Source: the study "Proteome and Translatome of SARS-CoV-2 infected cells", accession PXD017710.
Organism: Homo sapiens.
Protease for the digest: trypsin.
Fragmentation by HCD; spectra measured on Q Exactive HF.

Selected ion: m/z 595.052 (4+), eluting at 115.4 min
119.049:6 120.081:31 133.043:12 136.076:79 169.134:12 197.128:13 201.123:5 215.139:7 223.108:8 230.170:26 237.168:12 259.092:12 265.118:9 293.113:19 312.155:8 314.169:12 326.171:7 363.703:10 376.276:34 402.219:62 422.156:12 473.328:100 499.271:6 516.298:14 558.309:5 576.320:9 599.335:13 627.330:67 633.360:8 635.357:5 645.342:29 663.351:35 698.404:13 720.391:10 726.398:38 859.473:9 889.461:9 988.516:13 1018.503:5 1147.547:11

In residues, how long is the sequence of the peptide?
16 amino acid residues.

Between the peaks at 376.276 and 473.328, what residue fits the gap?
The residue mass of proline (P) is 97.053, which matches the gap of 97.052.

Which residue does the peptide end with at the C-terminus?
Lysine (K)

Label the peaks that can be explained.
m/z 120.081: Imm-F
m/z 133.043: Imm-C(cam)
m/z 136.076: Imm-Y
m/z 230.170: intact tag
m/z 237.168: y2^2
m/z 259.092: internal EE
m/z 265.118: internal YE-28
m/z 293.113: internal YE
m/z 376.276: y1
m/z 402.219: b2
m/z 422.156: internal YEE
m/z 473.328: y2
m/z 499.271: b3
m/z 599.335: a4
m/z 627.330: b4
m/z 633.360: y3
m/z 698.404: a5
m/z 720.391: y4
m/z 726.398: b5
m/z 889.461: b6
m/z 1018.503: b7
m/z 1147.547: b8

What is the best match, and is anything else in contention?
1. [TMT6plex]-GDPQVYEELFSYSC[Carbamidomethyl]PK[TMT6plex] (very high, 99%)

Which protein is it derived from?
Eukaryotic translation initiation factor 3 subunit L (EIF3L, Q9Y262), residues 404 to 419.

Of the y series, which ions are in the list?
y1, y2, y3 and y4.

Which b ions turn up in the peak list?
b2, b3, b4, b5, b6, b7 and b8.